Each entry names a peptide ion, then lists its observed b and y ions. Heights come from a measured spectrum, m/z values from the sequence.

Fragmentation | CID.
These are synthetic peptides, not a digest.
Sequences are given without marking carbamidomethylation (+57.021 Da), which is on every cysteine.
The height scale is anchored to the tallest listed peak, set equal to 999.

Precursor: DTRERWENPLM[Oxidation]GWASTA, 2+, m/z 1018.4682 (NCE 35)
349.172   1 y4+
373.183   5 b3+
502.226   20 b4+
535.251   5 y5+
544.249   3 b8++
592.273   10 y6+
592.776   1 b9++
649.318   8 b10++
658.327   18 b5+
722.836   21 b11++
739.308   14 y7+
751.346   7 b12++
832.380   13 y14++
844.386   28 b13++
844.406   28 b6+
852.392   9 y8+
879.904   9 b14++
910.431   21 y15++
923.420   21 b15++
949.445   29 y9+
960.955   999 y16++
973.449   155 b7+
973.944   155 b16++
1063.488   33 y10+
1087.492   23 b8+
1184.544   3 b9+
1192.530   2 y11+
1297.628   9 b10+
1378.610   9 y12+
1444.664   1 b11+
1501.685   2 b12+
1534.711   17 y13+
1663.753   6 y14+
1687.765   1 b13+
1819.854   1 y15+
1845.834   1 b15+

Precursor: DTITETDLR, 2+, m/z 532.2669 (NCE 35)
175.119   32 y1+
217.082   107 b2+
288.203   140 y2+
317.164   1 y5++
330.166   101 b3+
367.688   18 y6++
403.230   112 y3+
424.230   274 y7++
431.214   157 b4+
474.753   19 y8++
504.278   313 y4+
560.256   60 b5+
633.320   316 y5+
661.304   50 b6+
734.368   999 y6+
776.331   50 b7+
847.452   257 y7+
889.415   24 b8+
948.500   1 y8+

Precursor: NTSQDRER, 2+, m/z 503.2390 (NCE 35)
175.119   313 y1+
216.098   199 b2+
288.148   29 y4++
303.130   38 b3+
304.162   208 y2+
351.662   7 b6++
352.178   45 y5++
395.694   218 y6++
416.183   53 b7++
431.188   6 b4+
446.218   213 y7++
460.263   999 y3+
546.215   257 b5+
575.290   28 y4+
702.317   73 b6+
703.348   37 y5+
790.380   37 y6+
831.359   480 b7+
891.428   5 y7+

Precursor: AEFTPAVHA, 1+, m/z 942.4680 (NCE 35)
326.182   37 y3+
348.155   7 b3+
397.219   16 y4+
449.203   77 b4+
494.272   698 y5+
595.320   98 y6+
617.293   95 b6+
716.361   389 b7+
742.388   283 y7+
853.420   999 b8+
871.431   90 y8+

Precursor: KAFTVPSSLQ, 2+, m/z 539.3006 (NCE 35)
147.076   1 y1+
200.139   8 b2+
260.160   36 y2+
274.166   1 b5++
322.692   1 b6++
347.193   56 y3+
347.208   56 b3+
366.208   1 b7++
409.724   5 b8++
434.225   27 y4+
448.255   78 b4+
466.266   27 b9++
531.277   965 y5+
547.324   999 b5+
630.346   84 y6+
644.377   25 b6+
731.393   71 y7+
731.409   71 b7+
818.441   69 b8+
878.462   13 y8+
931.525   507 b9+
949.499   6 y9+

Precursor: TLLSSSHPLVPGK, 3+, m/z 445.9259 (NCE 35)
147.113   3 y1+
204.134   1 y2+
215.139   99 b2+
257.173   2 y5++
301.187   15 y3+
305.700   12 y6++
328.223   21 b3+
363.693   4 b7++
374.229   16 y7++
400.255   8 y4+
412.219   8 b8++
415.255   7 b4+
417.745   21 y8++
461.261   33 y9++
502.287   4 b5+
504.777   159 y10++
513.340   4 y5+
518.295   3 b10++
561.319   999 y11++
566.822   9 b11++
589.319   1 b6+
595.332   5 b12++
610.392   12 y6+
617.861   14 y12++
726.378   4 b7+
834.483   1 y8+
921.515   1 y9+
1035.583   1 b10+

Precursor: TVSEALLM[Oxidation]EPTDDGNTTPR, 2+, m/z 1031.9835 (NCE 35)
373.219   88 y3+
417.198   1 b4+
474.267   45 y4+
488.235   13 b5+
537.247   1 y10++
588.310   18 y5+
601.319   42 b6+
645.331   102 y6+
675.286   3 y12++
714.403   72 b7+
731.828   18 y13++
760.358   94 y7+
788.370   21 y14++
823.888   37 y15++
861.439   164 b8+
875.385   66 y8+
888.409   42 y16++
931.925   248 y17++
976.433   32 y9+
981.460   4 y18++
990.481   461 b9+
1073.486   999 y10+
1087.534   14 b10+
1188.582   28 b11+
1202.528   608 y11+
1303.609   68 b12+
1349.564   661 y12+
1418.635   65 b13+
1462.648   355 y13+
1475.657   18 b14+
1575.732   122 y14+
1589.700   55 b15+
1646.769   26 y15+
1690.748   131 b16+
1775.812   9 y16+
1791.795   236 b17+
1862.844   3 y17+
1888.848   5 b18+

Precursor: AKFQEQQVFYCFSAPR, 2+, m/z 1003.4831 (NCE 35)
343.209   19 y3+
347.208   36 b3+
430.241   83 y4+
480.251   27 b8++
524.239   12 y8++
573.774   29 y9++
577.309   65 y5+
604.309   113 b5+
635.317   40 b10++
715.332   173 b11++
732.367   41 b6+
737.340   288 y6+
830.383   49 y13++
832.382   14 b13++
860.426   101 b7+
867.901   174 b14++
900.403   510 y7+
916.427   34 b15++
959.495   999 b8+
1047.472   579 y8+
1106.563   145 b9+
1146.540   309 y9+
1269.626   146 b10+
1274.599   271 y10+
1402.657   248 y11+
1531.700   72 y12+
1576.725   107 b12+
1659.758   19 y13+
1734.794   112 b14+
1806.827   38 y14+